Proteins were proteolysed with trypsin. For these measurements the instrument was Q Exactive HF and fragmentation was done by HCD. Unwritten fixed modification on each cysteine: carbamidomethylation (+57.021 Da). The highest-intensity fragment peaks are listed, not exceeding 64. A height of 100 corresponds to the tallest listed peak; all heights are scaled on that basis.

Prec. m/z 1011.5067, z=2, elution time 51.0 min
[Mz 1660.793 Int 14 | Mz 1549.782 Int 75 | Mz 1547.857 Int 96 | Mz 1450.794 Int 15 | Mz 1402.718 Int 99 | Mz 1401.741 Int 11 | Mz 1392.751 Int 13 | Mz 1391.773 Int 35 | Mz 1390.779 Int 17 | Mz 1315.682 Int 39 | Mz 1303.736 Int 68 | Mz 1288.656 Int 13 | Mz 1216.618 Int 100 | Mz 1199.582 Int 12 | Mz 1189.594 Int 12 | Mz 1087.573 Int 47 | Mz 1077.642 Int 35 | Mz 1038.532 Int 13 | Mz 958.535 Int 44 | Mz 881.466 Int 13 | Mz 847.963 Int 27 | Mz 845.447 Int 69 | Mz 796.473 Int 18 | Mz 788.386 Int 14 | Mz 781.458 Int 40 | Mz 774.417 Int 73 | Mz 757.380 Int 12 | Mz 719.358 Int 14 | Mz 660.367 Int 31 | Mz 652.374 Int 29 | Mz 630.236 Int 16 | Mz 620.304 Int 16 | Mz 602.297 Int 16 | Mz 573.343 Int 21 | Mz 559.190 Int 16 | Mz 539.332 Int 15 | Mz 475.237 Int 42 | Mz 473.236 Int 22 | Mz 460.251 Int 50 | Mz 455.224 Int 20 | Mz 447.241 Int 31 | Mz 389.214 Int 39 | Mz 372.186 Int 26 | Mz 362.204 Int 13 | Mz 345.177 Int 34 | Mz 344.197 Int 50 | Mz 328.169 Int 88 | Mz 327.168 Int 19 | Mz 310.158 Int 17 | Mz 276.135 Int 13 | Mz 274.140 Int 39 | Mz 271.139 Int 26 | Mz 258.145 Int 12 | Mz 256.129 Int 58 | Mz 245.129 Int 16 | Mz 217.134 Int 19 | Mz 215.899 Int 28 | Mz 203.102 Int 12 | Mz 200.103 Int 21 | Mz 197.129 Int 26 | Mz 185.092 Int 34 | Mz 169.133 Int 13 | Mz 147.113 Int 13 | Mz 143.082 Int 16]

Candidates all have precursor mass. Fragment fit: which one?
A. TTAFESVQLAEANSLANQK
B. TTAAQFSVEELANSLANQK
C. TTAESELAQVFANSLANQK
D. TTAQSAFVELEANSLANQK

Option B: TTAAQFSVEELANSLANQK. For the b and y ions, the match counts are 9 for A, 17 for B, 9 for C and 12 for D.

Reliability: high
Explained peaks:
143.082  internal AA
147.113  y1
185.092  b2-H2O
200.103  internal AQ
203.102  b2
256.129  b3-H2O
258.145  y2-NH3
271.139  internal AAQ
274.140  b3
276.135  internal QF
327.168  b4-H2O
345.177  b4
372.186  y3-NH3
389.214  y3
455.224  b5-H2O
460.251  y4
473.236  b5
602.297  b6-H2O
620.304  b6
660.367  y6
757.380  y7-NH3
774.417  y7
788.386  b8-H2O
845.447  y8
958.535  y9
1087.573  y10
1199.582  y11-NH3
1216.618  y11
1315.682  y12
1402.718  y13
1549.782  y14
Looks chimeric with: MPVFPFPEPAIHATGAVLK (2+, m/z 1011.55): b3 328.169, b4 475.237, b6 719.358, y11 1077.642, y13 1303.736, y15 1547.857